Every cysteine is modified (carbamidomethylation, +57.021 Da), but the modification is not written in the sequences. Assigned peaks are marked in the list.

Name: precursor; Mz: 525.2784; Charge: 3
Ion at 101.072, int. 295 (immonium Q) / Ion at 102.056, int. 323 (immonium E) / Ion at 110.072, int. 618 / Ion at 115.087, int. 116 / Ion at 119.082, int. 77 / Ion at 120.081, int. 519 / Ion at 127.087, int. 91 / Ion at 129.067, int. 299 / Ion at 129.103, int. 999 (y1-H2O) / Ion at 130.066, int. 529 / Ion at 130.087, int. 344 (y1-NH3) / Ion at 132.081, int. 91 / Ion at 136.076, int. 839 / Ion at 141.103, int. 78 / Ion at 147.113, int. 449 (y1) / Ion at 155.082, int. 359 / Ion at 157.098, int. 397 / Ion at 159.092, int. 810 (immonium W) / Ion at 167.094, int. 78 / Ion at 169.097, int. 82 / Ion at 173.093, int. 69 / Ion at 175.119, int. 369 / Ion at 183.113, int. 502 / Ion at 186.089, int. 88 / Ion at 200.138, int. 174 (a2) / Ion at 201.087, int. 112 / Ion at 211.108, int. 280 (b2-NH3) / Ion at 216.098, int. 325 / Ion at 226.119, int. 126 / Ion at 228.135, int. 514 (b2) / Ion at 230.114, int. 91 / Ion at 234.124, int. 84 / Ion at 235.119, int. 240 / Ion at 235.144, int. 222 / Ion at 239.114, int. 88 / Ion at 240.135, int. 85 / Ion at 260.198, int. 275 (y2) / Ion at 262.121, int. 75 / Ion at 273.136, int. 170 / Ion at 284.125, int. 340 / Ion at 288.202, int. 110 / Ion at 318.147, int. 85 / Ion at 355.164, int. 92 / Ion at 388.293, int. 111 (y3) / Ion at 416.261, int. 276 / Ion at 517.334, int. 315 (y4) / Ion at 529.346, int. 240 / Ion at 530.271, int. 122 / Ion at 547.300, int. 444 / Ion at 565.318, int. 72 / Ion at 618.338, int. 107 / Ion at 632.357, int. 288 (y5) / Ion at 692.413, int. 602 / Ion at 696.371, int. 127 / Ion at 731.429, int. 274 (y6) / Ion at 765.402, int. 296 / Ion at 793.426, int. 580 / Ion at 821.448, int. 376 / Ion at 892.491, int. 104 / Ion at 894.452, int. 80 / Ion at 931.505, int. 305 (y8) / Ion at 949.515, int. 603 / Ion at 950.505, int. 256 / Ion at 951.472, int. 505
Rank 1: LNWTQAEVDEKLK
Confidence: almost certain
Modified residues: none
Theoretical neutral mass: 1572.8148 Da
Precursor error: -0.9 ppm
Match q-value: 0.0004
Protein's organism: Neurospora crassa
Stretches of unproven order: L1-N2, W3-Q5, A6-E7

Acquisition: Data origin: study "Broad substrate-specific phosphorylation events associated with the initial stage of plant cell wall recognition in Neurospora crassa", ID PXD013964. Sample source (organism): Neurospora crassa. Sample details: strain: FGSC 2489; genotype: wild type; medium: Vogel's salts, pre-grown on 2% sucrose; treatment: cellobiose; dose: 0.5%; time: 2 minute. The proteins were cleaved with trypsin. Instrument used: Q Exactive.